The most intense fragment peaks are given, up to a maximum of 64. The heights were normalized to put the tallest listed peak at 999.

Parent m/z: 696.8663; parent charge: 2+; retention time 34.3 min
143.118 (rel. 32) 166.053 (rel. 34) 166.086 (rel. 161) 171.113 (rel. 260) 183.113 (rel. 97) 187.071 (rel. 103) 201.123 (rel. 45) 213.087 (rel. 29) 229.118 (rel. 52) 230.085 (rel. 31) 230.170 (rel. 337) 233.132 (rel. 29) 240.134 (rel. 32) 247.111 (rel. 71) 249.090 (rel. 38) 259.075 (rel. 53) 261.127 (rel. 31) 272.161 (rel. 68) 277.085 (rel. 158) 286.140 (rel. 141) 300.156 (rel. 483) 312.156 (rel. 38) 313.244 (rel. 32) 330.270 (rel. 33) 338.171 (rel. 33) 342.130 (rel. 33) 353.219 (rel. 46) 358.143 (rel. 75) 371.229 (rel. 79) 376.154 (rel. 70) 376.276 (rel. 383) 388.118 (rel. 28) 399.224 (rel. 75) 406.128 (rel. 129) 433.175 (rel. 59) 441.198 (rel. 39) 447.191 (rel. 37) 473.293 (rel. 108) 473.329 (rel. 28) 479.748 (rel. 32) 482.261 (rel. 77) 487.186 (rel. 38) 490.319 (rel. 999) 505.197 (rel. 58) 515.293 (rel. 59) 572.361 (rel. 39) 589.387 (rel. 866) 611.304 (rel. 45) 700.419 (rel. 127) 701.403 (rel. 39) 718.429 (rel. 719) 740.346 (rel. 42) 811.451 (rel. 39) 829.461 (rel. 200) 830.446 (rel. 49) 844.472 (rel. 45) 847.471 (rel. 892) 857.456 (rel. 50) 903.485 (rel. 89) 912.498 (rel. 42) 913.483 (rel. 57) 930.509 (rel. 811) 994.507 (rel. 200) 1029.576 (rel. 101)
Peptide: LGEVM(+15.99)EEVNK(+229.16)
Confidence: 0.99
Next best: n/a
Mods: oxidation on M5 and a TMT 6/10/11-plex tag on K10
Calculated mass: 1391.7169 Da
Mass error: +0.8 ppm
Share of listed intensity explained: 87%
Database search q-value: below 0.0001
Protein's organism: Mus musculus
Measured neutral mass: 1391.718 Da
Order taken from the database: L1-G2
What each peak is: a2 (143.118) | b2 (171.113) | internal-GE (187.071) | internal-EV-CO (201.123) | internal-EV (229.118) | tag ion (230.170) | internal-VM(+15.99) (247.111) | internal-M(+15.99)E-CO (249.090) | internal-M(+15.99)E-H2O (259.075) | a3 (272.161) | internal-M(+15.99)E (277.085) | internal-GEV (286.140) | b3 (300.156) | internal-EVM(+15.99)-H2O (358.143) | a4 (371.229) | internal-EVM(+15.99) (376.154) | y1 (376.276) | internal-M(+15.99)EE-H2O (388.118) | b4 (399.224) | internal-M(+15.99)EE (406.128) | internal-GEVM(+15.99) (433.175) | y2-NH3 (473.293) | b5-CH4SO (482.261) | y2 (490.319) | internal-EVM(+15.99)E (505.197) | y3-NH3 (572.361) | y3 (589.387) | b6-CH4SO (611.304) | y4-H2O (700.419) | y4-NH3 (701.403) | y4 (718.429) | b7-CH4SO (740.346) | y5-H2O (829.461) | y5-NH3 (830.446) | y5 (847.471) | y6-CH4SO (930.509) | y6 (994.507) | y7-CH4SO (1029.576)

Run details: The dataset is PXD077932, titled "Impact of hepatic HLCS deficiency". Sample origin: Mus musculus. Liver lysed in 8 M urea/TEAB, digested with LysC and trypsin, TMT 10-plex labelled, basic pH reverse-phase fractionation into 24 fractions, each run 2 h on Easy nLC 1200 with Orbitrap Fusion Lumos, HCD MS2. The sample: run type: fraction series; material: liver; genotype: Hlcs floxed; time: 24 h fasted; tmt mix: eGFP-injected control and iCre-injected Hlcs liver knockout; fraction: 14. The proteins had been digested by trypsin. How were the spectra acquired? On Orbitrap Fusion Lumos, using HCD.